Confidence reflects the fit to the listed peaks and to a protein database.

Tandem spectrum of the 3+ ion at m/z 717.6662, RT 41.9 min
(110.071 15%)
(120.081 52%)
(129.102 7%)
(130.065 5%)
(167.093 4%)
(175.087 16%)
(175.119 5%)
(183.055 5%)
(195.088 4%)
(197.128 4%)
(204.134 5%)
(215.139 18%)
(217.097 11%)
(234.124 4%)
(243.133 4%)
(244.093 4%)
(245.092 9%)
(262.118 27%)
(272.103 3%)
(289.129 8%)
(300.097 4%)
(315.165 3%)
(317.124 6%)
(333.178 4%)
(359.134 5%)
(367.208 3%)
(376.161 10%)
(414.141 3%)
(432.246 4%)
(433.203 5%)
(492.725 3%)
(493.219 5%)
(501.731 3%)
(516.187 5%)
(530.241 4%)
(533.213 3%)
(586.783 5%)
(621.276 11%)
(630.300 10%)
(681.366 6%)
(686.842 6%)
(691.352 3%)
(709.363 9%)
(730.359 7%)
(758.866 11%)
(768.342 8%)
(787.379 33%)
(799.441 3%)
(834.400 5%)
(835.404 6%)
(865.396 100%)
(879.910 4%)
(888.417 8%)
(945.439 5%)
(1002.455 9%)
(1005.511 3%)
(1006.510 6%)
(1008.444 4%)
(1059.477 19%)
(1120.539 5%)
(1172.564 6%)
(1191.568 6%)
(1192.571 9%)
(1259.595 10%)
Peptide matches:
1. FNNW(ox)GGSLSLGHPFGATGC(cam)R 90%
Modifications: oxidation on W4 and carbamidomethylation on C19 | Chemical formula: C94H135N29O28S | Intensity explained: 71% | Protein match: Trifunctional enzyme subunit beta, mitochondrial (HADHB, P55084) | Residues: 417-436 | Protein's organism: Homo sapiens
Explained peaks: y8 (865.396), immonium F (120.081), y16^2+ (787.379), b2 (262.118), y10 (1059.477), immonium H (110.071), y15^2+ (758.866), y6 (621.276), y12^2+ (630.300), b3 (376.161), y12 (1259.595), y9 (1002.455), b2-17 (245.092), NW(ox)-28 internal (289.129), y7 (768.342), y17^2+ (888.417), y14^2+ (730.359), y11 (1172.564), NW(ox) internal (317.124), y13^2+ (686.842), y8^2+ (433.203), y4 (493.219), y18^2+ (945.439), b3-17 (359.134), y1 (175.119), y11^2+ (586.783), GH internal (195.088), a2 (234.124), GH-28 internal (167.093), y10^2+ (530.241), y17-17^2+ (879.910), GGSL internal (315.165), y9-18^2+ (492.725), y9^2+ (501.731)

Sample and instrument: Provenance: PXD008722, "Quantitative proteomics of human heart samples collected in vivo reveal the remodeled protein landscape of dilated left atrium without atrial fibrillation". Taxon: Homo sapiens. Sample details: material: right atrium biopsy; clinical group: mitral valve regurgitation; fraction: 6. The peptides result from digestion with trypsin. Fragmentation by HCD; spectra measured on Q Exactive.